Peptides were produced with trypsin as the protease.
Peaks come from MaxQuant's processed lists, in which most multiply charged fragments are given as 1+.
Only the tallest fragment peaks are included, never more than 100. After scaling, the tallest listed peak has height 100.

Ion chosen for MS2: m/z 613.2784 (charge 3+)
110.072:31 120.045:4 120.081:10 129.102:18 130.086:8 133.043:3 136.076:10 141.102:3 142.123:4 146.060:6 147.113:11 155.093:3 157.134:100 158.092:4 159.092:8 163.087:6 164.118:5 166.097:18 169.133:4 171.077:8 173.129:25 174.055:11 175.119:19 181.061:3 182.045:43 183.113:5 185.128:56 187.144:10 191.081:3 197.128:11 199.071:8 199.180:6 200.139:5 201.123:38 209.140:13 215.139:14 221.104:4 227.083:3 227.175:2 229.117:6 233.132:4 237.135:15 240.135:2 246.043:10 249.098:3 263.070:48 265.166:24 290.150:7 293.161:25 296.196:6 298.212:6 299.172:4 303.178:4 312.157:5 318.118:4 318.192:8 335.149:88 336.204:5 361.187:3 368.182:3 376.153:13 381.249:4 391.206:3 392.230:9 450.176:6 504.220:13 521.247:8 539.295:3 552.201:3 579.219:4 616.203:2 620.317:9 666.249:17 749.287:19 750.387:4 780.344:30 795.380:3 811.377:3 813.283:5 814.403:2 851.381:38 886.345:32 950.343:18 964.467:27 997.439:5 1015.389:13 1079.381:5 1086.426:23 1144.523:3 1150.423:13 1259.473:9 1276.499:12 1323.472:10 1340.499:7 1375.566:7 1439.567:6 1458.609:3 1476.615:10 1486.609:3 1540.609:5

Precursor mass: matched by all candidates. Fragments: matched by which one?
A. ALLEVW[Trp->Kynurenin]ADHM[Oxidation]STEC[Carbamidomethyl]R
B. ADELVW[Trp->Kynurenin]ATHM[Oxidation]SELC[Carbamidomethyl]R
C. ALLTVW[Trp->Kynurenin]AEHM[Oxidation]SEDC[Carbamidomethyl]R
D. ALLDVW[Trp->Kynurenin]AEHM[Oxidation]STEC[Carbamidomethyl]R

ALLTVW[Trp->Kynurenin]AEHM[Oxidation]SEDC[Carbamidomethyl]R, labeled C.

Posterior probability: 90%
Fragment ions: a2+ = 157.13 | y2+ = 335.15 | b2+ = 185.13 | y7-CH4SO+ = 886.35 | imm H = 110.07 | y9-CH4SO+ = 1086.43 | y6-CH4SO+ = 749.29 | y1+ = 175.12 | y7+ = 950.34 | y5+ = 666.25 | y9+ = 1150.42 | y8-CH4SO+ = 1015.39 | y10-CH4SO+ = 1276.50 | y10-NH3+ = 1323.47 | y12-CH4SO+ = 1476.62 | imm W = 159.09 | y10+ = 1340.50 | y11-CH4SO+ = 1375.57 | y11+ = 1439.57 | y3+ = 450.18 | b3+ = 298.21 | y12+ = 1540.61 | y6+ = 813.28 | y8+ = 1079.38 | b4-H2O+ = 381.25 | y4+ = 579.22 | y1-NH3+ = 158.09 | imm C(cam) = 133.04 | internal-VW[Trp->Kynurenin]A = 361.19